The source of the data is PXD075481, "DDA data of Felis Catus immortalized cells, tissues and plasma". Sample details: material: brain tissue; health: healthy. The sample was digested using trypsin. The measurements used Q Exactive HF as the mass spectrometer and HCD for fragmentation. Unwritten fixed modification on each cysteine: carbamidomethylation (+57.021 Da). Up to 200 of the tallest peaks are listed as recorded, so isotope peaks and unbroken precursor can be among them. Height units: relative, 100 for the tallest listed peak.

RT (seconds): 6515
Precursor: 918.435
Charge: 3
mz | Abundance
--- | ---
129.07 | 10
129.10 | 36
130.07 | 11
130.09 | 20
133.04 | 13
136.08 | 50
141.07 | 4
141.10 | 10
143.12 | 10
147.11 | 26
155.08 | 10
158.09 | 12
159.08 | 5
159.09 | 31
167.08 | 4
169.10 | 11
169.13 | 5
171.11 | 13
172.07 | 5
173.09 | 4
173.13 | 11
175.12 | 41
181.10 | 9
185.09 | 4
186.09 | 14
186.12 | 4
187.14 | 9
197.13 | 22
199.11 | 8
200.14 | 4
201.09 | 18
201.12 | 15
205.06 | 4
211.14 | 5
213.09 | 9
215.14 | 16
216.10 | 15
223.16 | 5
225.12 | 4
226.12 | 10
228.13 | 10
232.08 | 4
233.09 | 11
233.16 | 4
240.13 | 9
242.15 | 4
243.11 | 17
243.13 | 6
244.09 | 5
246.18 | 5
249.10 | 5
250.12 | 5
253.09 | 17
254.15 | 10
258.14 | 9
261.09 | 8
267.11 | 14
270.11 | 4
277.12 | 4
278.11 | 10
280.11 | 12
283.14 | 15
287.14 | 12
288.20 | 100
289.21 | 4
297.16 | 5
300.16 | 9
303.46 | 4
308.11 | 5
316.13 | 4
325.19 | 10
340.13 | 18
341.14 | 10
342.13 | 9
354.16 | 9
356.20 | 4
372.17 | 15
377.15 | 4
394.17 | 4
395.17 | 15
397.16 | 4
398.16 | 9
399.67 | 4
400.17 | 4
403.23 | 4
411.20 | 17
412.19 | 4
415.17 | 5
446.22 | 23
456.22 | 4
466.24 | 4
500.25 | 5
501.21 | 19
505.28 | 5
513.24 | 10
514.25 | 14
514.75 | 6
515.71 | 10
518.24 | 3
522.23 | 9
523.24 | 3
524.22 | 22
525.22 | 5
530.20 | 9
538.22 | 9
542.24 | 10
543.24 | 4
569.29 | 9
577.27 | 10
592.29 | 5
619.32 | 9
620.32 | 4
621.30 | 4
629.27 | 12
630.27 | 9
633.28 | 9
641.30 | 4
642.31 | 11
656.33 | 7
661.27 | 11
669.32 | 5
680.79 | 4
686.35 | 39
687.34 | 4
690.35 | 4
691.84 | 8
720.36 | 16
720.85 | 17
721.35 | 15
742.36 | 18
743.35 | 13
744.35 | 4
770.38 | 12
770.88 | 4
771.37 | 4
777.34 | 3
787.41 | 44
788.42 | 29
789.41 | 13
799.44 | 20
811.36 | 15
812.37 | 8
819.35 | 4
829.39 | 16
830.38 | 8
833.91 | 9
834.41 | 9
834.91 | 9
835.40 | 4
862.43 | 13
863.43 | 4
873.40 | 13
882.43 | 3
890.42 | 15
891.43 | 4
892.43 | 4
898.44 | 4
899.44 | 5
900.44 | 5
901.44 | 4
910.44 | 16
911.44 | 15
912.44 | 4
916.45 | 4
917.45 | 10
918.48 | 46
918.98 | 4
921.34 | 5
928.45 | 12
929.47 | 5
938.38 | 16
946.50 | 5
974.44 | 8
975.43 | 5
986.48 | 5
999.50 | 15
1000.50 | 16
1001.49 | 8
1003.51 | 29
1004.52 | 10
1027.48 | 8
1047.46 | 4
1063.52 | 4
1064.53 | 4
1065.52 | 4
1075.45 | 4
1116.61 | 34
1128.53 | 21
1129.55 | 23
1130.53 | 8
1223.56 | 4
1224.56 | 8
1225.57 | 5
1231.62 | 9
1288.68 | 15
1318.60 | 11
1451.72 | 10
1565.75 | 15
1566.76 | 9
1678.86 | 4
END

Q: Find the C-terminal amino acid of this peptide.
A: Arginine, i.e. R.

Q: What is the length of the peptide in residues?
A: Number of residues: 23.

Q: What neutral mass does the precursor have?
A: 2752.283 Da, from (m/z − 1.00728) × 3.

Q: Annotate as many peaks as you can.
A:
- imm Y, 136.08
- y1-NH3, 158.09
- y1, 175.12
- a2, 250.12
- b2-NH3, 261.09
- b2, 278.11
- y2, 288.20
- y2 M+1, 289.21
- int(PED), 342.13
- int(DFN), 377.15
- b3-H2O, 397.16
- y3, 403.23
- b3, 415.17
- b4, 530.20
- b8²⁺, 538.22
- y6-NH3, 669.32
- y6, 686.35
- y7, 799.44
- b13²⁺, 819.35
- y16-H2O²⁺, 899.44
- b7-NH3, 921.34
- y8-NH3, 929.47
- b7, 938.38
- y8, 946.50
- y9-NH3, 986.48
- y9, 1003.51
- y9 M+1, 1004.52
- b8, 1075.45
- y10, 1116.61
- b21-H2O²⁺, 1224.56
- y11, 1231.62
- y12, 1288.68
- y13, 1451.72
- y14, 1565.75
- y14 M+1, 1566.76
- y15, 1678.86

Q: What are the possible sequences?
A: YNHDFNFHINYGDLGFLGPEDLR (confident, 99%)
Probably co-isolated: AYHEQLSVAEITNACFEPANQMVK, charge 3, m/z 917.43; its peaks: y1 147.11, y2 246.18, b3 372.17, b4 501.21, y4 505.28, b5 629.27, y7 787.41, b7 829.39, y8 916.45, y9 1063.52, b10 1128.53, y10 1223.56